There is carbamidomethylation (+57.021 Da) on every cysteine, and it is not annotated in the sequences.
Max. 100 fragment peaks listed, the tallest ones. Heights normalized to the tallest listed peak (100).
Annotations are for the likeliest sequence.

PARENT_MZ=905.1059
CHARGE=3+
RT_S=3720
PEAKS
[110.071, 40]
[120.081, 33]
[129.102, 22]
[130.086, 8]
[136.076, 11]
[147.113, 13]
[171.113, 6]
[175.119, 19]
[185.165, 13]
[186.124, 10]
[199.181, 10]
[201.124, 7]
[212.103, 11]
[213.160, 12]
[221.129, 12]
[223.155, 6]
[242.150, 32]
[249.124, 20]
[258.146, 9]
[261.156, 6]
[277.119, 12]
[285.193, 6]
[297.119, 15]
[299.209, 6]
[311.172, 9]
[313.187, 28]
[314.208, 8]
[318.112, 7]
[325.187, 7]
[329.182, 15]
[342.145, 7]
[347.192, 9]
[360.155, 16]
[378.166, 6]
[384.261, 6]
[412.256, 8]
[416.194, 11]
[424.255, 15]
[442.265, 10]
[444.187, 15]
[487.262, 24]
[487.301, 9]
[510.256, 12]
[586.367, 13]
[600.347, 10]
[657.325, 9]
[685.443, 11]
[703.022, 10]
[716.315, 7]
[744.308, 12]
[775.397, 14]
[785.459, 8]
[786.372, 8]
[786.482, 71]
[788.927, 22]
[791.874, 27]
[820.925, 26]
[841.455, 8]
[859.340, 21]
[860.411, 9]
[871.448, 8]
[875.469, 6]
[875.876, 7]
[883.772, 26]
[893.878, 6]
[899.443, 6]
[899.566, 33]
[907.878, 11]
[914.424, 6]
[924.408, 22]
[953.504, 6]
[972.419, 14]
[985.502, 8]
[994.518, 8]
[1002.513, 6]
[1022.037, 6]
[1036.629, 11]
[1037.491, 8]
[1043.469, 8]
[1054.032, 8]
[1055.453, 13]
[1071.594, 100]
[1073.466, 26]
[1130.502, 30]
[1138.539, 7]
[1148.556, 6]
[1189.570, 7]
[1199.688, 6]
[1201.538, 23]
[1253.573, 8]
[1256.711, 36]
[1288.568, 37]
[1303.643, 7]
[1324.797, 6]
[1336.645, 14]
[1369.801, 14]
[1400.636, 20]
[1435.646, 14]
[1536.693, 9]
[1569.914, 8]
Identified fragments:
y1+ +R 175.12
y4+ +AIQ 487.30
y5+ +V 586.37
y7+ +TV 786.48
y8+ +I 899.57
y9+ +H 1036.63
y15++ 820.93
y16++ +T 871.45
y18++ +DL 985.50
y19++ +H 1054.03
b3+ +(-17.03)-QNA 297.12
b4+ +F 444.19
b6+ +YH 744.31
b7+ +D 859.34
b8+ +L 972.42
b9+ +T 1073.47
b16++ 907.88
y15-CH4SO++ 788.93
y18-CH4SO++ 953.50
y19-CH4SO++ 1022.04
b9-H2O+ 1055.45
a4+ 416.19
a6+ 716.32
precursor-CH4SO+++ 883.77
AIQ internal 313.19
ITV internal 314.21
VAIQ internal 412.26
imm(H) 110.07
imm(F) 120.08
imm(Y) 136.08
Assignment: (-17.03)-QNAFYHDLTPGM(+15.99)SSEHITVVAIQR, probability 99%
Formula: C119H181N33O38S | Theoretical neutral mass: 2712.2966 Da | Explained intensity: 37% | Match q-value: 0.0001 | Protein match: UbiD family decarboxylase (GQ588_10250, A0A857DJ56) | Position in protein: 285-308 | Organism: Dehalobacter restrictus | Order taken from the database: Q1-A3, P10-E15, T18-V19, A21-Q23

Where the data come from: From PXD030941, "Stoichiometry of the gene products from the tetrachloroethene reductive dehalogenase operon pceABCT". The sample was prepared from Dehalobacter restrictus. Proteins were subjected to digestion with trypsin. Peptides were fragmented with HCD and the spectra were recorded on Orbitrap Exploris 480.